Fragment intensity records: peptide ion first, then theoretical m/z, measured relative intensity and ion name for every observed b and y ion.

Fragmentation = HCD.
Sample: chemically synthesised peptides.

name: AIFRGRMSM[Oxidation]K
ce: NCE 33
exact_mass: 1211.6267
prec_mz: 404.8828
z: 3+
mz: [147.11,185.13,351.21,416.73,460.25,514.76,533.77,571.30,725.34,919.49]
relInt: [100,27,50,10,85,17,19,12,6,5]
annotation: ["y1","b2","b6++","b7++","b8++","y8++","b9++","y9++","y6","b8"]

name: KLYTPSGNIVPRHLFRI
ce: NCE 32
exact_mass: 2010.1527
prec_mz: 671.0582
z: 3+
mz: [132.10,242.19,288.20,405.25,469.79,506.30,519.32,661.40,685.41,704.91,753.44,803.96,885.49,942.04]
relInt: [2,8,1,5,1,4,1,4,2,6,79,34,100,36]
annotation: ["y1","b2","y2","b3","y7++","b4","y8++","y11++","y5","y12++","y13++","y14++","y15++","y16++"]

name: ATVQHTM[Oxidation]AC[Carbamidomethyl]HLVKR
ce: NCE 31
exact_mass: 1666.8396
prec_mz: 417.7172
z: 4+
mz: [173.09,175.12,258.19,326.72,402.28,423.55,466.24,499.26,515.37,515.77,532.94,566.29,634.82,652.43,698.85]
relInt: [40,56,9,15,35,69,17,67,52,19,54,74,100,23,20]
annotation: ["b2","y1","y4++","y5++","y3","y10+++","y11+++","y12+++","y4","y8++","y13+++","y9++","y10++","y5","y11++"]

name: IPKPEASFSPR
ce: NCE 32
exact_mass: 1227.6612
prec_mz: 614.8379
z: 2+
mz: [175.12,211.14,272.17,339.24,445.72,506.27,509.77,558.30,593.30,664.34,793.38,890.44,1018.53,1115.58]
relInt: [2,11,3,14,18,2,22,29,3,8,7,100,15,3]
annotation: ["y1","b2","y2","b3","y8++","y4","y9++","y10++","y5","y6","y7","y8","y9","y10"]